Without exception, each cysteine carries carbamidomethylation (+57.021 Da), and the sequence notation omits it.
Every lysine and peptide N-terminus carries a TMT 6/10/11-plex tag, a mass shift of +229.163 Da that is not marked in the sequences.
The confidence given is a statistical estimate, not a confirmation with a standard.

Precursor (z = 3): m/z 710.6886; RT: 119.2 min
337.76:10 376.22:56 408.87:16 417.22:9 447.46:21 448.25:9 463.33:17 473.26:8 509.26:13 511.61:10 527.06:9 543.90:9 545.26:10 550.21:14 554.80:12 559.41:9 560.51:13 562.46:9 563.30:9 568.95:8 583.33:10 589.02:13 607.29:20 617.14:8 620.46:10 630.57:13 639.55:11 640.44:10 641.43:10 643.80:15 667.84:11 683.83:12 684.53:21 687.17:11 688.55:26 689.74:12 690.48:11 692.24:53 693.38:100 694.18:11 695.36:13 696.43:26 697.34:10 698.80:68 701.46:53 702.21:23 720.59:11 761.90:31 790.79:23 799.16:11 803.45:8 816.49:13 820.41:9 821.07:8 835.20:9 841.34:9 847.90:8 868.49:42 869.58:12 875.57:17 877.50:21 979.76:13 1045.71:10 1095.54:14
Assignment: MSDSLDTDPSMLGSSK isolated at M+1
Confidence: high
Could also be: FLDDDITDDIMCAK, very low
Another sequence also explains some of the peaks.
Elemental formula: C82[13C]8H151N19[15N]2O33S2; Matched intensity: 22%; Cleavages seen: 7 of 15; Precursor neutral mass: 2129.044 Da (M+1 peak)
Assignments, assuming the first: 376.22 is y1, 463.33 is y2, 545.26 is b3-H2O, 550.21 is y3, 607.29 is y4, 683.83 is y11++, 720.59 is y5, 761.90 is b12++, 841.34 is y14++, 868.49 is b15-H2O++, 877.50 is b15++

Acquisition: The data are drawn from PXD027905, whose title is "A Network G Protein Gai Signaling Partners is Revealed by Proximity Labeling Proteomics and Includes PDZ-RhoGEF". The sample derives from Homo sapiens. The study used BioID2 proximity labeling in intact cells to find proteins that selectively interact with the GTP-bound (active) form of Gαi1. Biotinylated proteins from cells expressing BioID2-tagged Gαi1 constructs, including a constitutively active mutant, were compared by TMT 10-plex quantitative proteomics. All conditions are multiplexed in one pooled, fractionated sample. For digestion, trypsin was used. Fragmentation: CID; instrument: Orbitrap Fusion. The fragment scans are low resolution (about ±0.5 m/z).